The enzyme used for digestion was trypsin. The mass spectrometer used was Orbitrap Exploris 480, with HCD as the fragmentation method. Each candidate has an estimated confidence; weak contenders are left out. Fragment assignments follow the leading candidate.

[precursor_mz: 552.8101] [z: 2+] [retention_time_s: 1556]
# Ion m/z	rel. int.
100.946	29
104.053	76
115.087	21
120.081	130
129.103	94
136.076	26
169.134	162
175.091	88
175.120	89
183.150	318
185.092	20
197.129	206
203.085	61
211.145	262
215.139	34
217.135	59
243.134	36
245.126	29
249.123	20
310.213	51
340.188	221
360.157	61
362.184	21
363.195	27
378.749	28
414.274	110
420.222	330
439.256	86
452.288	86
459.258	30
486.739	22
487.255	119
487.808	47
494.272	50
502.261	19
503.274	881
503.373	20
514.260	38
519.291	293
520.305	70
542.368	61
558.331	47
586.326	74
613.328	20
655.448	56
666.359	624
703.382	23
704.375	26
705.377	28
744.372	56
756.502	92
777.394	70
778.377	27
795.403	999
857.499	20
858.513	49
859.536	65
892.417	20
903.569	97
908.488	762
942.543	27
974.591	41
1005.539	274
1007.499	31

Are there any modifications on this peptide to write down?
No modification to report.

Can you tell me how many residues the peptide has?
A total of 10 residues.

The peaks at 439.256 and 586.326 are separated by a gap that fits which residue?
The residue mass of phenylalanine (F) is 147.068, which matches the gap of 147.070.

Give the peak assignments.
imm(F) at 120.08, a2 at 169.13, y1 at 175.12, int PL-CO at 183.15, b2 at 197.13, int PL at 211.15, int LE-CO at 215.14, int LE at 243.13, y2-NH3 at 245.13, b3 at 310.21, int PLE at 340.19, y4 at 420.22, b4 at 439.26, int PLEF at 487.26, y9-H2O++ at 494.27, y5-NH3 at 502.26, y9++ at 503.27, y5 at 519.29, a5 at 558.33, b5 at 586.33, y6 at 666.36, y7-H2O at 777.39, y7-NH3 at 778.38, y7 at 795.40, y8 at 908.49, y9 at 1005.54

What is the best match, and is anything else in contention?
  VPLEFVGTSR (confidence 99%)

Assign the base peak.
The identity of the m/z 795.403 peak is y7: the last 7 residues (EFVGTSR), charge 1+.